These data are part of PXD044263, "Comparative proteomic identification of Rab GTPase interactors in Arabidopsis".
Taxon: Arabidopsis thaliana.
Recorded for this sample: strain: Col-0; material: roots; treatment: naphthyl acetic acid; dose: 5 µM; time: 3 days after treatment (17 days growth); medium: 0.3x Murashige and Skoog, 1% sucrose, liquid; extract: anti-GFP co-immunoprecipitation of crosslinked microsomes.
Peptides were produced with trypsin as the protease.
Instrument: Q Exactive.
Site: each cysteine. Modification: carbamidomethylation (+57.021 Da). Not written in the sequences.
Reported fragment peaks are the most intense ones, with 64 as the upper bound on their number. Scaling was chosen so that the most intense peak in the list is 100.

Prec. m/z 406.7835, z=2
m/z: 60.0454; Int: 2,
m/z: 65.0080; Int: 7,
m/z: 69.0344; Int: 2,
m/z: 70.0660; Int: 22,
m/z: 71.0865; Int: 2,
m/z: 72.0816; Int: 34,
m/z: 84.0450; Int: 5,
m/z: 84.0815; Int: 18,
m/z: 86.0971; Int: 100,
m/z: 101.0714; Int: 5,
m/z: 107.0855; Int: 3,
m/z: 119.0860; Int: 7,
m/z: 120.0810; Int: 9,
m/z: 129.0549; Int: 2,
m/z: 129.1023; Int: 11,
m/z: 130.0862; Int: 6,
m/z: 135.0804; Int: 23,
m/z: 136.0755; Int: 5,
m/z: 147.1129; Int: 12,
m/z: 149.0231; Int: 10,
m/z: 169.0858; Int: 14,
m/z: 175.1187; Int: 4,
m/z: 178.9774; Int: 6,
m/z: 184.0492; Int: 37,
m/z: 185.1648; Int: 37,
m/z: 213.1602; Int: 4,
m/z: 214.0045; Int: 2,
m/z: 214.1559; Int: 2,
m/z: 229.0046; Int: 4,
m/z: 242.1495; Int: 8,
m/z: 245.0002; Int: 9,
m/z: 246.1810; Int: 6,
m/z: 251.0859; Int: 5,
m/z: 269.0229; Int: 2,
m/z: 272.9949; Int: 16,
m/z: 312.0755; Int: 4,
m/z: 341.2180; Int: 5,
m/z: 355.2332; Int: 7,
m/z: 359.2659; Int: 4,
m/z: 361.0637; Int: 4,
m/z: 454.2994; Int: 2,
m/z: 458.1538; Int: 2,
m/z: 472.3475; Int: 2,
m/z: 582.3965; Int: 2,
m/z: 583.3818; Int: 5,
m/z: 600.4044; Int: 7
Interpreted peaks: imm. V 72.08 | imm. Q-NH3 84.05 | imm. K-NH3 84.08 | imm. L/I 86.10 | a1 101.07 | y1-H2O 129.10 | y1-NH3 130.09 | y1 147.11 | a2 214.16 | b2 242.15 | b3 341.22 | y3 359.27 | b4 454.30 | y4 472.35
ID: QLVLVLK (confidence 75%); alternatively other (confidence 25%)